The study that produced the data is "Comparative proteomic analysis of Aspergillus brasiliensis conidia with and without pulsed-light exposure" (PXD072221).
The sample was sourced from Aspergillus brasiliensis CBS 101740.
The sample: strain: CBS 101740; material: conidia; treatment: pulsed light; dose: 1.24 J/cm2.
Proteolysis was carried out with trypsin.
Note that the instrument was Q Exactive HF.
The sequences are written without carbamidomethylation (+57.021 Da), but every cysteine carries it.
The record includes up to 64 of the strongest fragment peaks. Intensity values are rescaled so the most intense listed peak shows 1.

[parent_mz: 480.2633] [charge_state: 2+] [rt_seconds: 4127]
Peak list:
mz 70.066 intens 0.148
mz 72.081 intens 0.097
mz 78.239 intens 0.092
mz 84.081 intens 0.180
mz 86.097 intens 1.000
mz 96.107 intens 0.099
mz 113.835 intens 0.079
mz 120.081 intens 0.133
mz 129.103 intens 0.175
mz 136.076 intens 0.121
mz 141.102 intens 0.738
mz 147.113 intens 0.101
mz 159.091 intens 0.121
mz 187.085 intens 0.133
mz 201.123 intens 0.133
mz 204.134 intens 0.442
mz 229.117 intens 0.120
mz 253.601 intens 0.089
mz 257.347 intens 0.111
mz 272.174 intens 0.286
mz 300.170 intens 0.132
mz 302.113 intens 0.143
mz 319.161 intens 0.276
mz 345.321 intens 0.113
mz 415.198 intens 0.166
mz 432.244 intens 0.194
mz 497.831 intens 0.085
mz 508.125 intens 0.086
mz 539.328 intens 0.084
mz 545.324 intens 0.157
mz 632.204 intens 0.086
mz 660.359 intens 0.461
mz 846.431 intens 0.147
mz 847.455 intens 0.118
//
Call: LWDILDGK
Posterior probability: 0.99
Alternatives: none
Calculated mass: 958.5124 Da
Mass error: -0.3 ppm
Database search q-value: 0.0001
From protein: Transcriptional repressor Tup1 N-terminal domain-containing protein (ASPBRDRAFT_77492, A0A1L9UC97)
Protein positions: 400-407
Protein's organism: Aspergillus brasiliensis
Measured neutral mass: 958.512 Da
Order not fixed by the main ion series: none
Peak labels:
* 147.11 = y1+
* 204.13 = y2+
* 319.16 = y3+
* 432.24 = y4+
* 545.32 = y5+
* 660.36 = y6+
* 846.43 = y7+
* 300.17 = b2+
* 415.20 = b3+
* 129.10 = y1-H2O+
* 272.17 = a2+
* 201.12 = internal DI-CO
* 229.12 = internal DI
* 302.11 = internal WD
* 84.08 = imm(K-NH3)
* 86.10 = imm(L/I)
* 159.09 = imm(W)